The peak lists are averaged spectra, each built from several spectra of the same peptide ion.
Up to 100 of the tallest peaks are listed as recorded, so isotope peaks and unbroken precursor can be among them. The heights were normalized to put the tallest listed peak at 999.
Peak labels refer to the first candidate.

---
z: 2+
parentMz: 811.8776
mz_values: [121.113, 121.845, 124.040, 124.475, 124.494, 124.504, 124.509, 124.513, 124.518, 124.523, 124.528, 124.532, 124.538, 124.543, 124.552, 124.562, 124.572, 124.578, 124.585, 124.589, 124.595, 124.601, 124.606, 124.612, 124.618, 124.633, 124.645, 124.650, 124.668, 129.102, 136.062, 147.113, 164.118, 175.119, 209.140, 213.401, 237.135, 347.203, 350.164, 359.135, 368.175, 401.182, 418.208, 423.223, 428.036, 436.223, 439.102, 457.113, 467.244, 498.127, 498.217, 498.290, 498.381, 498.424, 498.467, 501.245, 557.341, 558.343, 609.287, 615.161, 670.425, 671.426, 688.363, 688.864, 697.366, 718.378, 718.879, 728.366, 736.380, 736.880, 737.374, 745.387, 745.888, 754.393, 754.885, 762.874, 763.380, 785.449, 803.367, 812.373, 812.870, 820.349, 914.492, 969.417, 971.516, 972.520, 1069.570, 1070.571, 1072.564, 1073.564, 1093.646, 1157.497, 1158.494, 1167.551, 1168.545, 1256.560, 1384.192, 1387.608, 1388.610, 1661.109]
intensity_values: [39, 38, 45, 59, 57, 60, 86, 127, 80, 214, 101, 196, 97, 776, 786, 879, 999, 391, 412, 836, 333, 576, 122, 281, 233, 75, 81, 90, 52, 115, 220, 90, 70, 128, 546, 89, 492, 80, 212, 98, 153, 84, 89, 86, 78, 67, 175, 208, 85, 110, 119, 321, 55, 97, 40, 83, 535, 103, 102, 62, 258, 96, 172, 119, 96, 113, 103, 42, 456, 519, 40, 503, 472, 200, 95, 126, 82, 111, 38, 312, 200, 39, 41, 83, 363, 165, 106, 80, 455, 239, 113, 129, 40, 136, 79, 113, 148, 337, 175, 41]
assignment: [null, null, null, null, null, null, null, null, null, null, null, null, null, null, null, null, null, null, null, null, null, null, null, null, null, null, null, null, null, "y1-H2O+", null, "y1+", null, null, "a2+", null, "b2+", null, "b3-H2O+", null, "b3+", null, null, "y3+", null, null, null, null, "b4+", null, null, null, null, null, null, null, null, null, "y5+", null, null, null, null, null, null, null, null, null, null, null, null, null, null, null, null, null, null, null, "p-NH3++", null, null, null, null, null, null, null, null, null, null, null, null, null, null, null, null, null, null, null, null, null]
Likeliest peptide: HVMVSTGTSNADFEK (0.90)
Modified residues: none
Elemental formula: C68H107N19O25S
Share of listed intensity explained: 10%
Backbone bonds with an ion: 6 of 14

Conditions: The sample was taken from Escherichia coli. Fragmentation technique: HCD.